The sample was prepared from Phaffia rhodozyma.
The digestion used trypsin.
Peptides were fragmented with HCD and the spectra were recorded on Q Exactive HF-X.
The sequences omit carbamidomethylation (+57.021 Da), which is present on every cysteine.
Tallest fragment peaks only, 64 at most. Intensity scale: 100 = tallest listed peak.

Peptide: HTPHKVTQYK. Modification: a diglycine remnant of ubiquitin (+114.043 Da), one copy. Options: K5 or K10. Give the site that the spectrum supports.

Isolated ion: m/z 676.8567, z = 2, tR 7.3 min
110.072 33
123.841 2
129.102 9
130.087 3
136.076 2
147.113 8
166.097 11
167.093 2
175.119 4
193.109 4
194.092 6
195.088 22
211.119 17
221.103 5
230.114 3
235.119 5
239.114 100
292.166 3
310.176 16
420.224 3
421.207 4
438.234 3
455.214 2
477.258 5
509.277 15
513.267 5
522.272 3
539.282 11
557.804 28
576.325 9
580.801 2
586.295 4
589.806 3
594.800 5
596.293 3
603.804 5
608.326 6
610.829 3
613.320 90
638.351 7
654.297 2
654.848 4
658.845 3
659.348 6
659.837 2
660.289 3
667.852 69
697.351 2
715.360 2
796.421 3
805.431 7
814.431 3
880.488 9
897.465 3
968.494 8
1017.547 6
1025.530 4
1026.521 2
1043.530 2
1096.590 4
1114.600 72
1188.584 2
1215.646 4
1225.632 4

Evidence: y1+ at 147.113, y2+ at 310.176 and y4+ at 539.282. Fits K5. Does not fit K10. Site assignment: K5 (HTPHK[+114.0429]VTQYK).

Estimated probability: 0.99
Assignments:
m/z 147.113: y1+
m/z 310.176: y2+
m/z 438.234: y3+
m/z 539.282: y4+
m/z 638.351: y5+
m/z 880.488: y6+
m/z 1017.547: y7+
m/z 509.277: y7++
m/z 1114.600: y8+
m/z 557.804: y8++
m/z 1215.646: y9+
m/z 608.326: y9++
m/z 239.114: b2+
m/z 715.360: b5+
m/z 814.431: b6+
m/z 1043.530: b8+
m/z 522.272: b8++
m/z 603.804: b9++
m/z 129.102: y1-H2O+
m/z 130.087: y1-NH3+
m/z 292.166: y2-H2O+
m/z 420.224: y3-H2O+
m/z 421.207: y3-NH3+
m/z 1096.590: y8-H2O+
m/z 221.103: b2-H2O+
m/z 455.214: b4-H2O+
m/z 697.351: b5-H2O+
m/z 796.421: b6-H2O+
m/z 897.465: b7-H2O+
m/z 1025.530: b8-H2O+
m/z 513.267: b8-H2O++
m/z 1188.584: b9-H2O+
m/z 594.800: b9-H2O++
m/z 211.119: a2+
m/z 667.852: prec-H2O++
m/z 230.114: internal TQ
m/z 235.119: internal PH
m/z 477.258: internal PHK[+114.0429]
m/z 576.325: internal PHK[+114.0429]V
m/z 805.431: internal PHK[+114.0429]VTQ
m/z 110.072: immonium H
m/z 136.076: immonium Y